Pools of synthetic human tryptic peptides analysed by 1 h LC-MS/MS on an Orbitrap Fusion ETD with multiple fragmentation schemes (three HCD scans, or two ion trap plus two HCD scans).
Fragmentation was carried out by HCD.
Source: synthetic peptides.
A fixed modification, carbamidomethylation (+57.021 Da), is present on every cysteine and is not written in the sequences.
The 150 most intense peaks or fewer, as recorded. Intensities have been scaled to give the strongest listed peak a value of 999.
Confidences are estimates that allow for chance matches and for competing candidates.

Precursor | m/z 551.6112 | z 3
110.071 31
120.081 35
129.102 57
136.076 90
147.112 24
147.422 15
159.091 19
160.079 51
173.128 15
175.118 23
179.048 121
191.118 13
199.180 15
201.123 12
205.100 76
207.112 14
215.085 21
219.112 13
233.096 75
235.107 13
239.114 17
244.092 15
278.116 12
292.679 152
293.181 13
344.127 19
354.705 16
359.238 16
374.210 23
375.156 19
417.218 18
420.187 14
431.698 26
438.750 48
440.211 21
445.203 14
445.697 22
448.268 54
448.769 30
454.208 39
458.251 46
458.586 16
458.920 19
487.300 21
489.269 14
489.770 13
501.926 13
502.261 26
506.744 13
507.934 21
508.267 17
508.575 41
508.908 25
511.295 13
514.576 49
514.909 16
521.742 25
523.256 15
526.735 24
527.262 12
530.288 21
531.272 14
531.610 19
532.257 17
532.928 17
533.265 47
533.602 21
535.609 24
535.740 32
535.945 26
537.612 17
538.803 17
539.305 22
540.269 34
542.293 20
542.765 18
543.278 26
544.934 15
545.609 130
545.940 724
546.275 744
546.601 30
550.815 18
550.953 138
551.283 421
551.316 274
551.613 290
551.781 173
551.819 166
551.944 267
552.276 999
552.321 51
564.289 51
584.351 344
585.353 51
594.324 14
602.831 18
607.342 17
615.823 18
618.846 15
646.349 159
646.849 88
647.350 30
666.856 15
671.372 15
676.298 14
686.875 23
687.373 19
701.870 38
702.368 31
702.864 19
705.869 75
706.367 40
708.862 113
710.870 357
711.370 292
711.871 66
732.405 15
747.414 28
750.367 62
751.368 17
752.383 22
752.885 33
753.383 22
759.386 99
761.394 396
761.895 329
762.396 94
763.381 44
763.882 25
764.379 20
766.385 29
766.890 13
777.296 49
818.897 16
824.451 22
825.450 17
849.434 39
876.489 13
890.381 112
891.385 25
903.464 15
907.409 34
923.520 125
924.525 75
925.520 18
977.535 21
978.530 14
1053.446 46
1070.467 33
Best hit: MTESQVKVWFQNR (99%)
Formula: C73H113N21O21S
Calculated monoisotopic mass: 1651.8141 Da
Share of listed intensity explained: 46%
Cleavages seen: 11 of 12
Observed mass: 1651.812 Da
Ions assigned:
120.081	F immonium
159.091	W immonium
175.118	y1+
205.100	a2+
215.085	b2-H2O+
233.096	b2+
344.127	b3-H2O+
417.218	y3+
489.269	y7++
489.770	y7++ isotope
507.934	y12+++
508.267	y12+++ isotope
530.288	y8-NH3++
538.803	y8++
539.305	y8++ isotope
545.609	precursor-H2O+++
545.940	precursor-NH3+++
546.275	y4-H2O+
551.613	precursor+++
551.944	precursor+++ isotope
564.289	y4+
594.324	y9-NH3++
602.831	y9++
646.349	y10++
646.849	y10++ isotope
647.350	y10++ 2nd isotope
676.298	b6+
701.870	y11-H2O++
702.368	y11-H2O++ isotope
702.864	y11-H2O++ 2nd isotope
710.870	y11++
711.370	y11++ isotope
711.871	y11++ 2nd isotope
750.367	y5+
751.368	y5+ isotope
752.383	y12-H2O++
752.885	y12-NH3++
753.383	y12-NH3++ isotope
761.394	y12++
761.895	y12++ isotope
762.396	y12++ 2nd isotope
849.434	y6+
903.464	b8+
977.535	y7+
Looks chimeric with: QDSFRCLYPQALR (3+), giving b2+ 244.092, y3+ 359.238, y4+ 487.300, y5+ 584.351, y6+ 747.414, b7+ 907.409, b8+ 1070.467